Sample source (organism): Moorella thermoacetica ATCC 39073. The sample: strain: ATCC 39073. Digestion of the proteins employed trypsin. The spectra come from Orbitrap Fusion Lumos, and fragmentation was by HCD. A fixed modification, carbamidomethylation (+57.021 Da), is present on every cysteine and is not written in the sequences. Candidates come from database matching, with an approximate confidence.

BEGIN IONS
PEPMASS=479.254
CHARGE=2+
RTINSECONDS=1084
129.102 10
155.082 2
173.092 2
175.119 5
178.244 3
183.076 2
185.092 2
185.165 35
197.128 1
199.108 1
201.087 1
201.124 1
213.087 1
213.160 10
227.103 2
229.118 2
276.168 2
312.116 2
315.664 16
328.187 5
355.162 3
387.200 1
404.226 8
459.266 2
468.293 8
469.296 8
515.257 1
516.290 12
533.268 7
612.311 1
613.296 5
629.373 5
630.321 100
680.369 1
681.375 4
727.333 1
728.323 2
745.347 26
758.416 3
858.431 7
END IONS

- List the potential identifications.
  VLDPEQTR
Confidence in the match: secure, 99%
Competing matches: none

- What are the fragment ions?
  m/z 630.32: y5
m/z 185.17: a2
m/z 745.35: y6
m/z 315.66: y5^2
m/z 213.16: b2
m/z 404.23: y3
m/z 858.43: y7
m/z 533.27: y4
m/z 175.12: y1
m/z 613.30: y5-NH3
m/z 328.19: b3
m/z 355.16: PEQ internal
m/z 276.17: y2
m/z 185.09: DP-CO internal
m/z 227.10: PE internal
m/z 728.32: y6-NH3
m/z 229.12: LD internal
m/z 387.20: y3-NH3
m/z 727.33: y6-H2O
m/z 199.11: PE-CO internal
m/z 515.26: y4-H2O
m/z 612.31: y5-H2O
m/z 201.12: LD-CO internal
m/z 213.09: DP internal
Apparently also in the isolation window: EAELGGQVR [z=2] - b2 201.09, y4 459.27, y5 516.29, y6 629.37, y7 758.42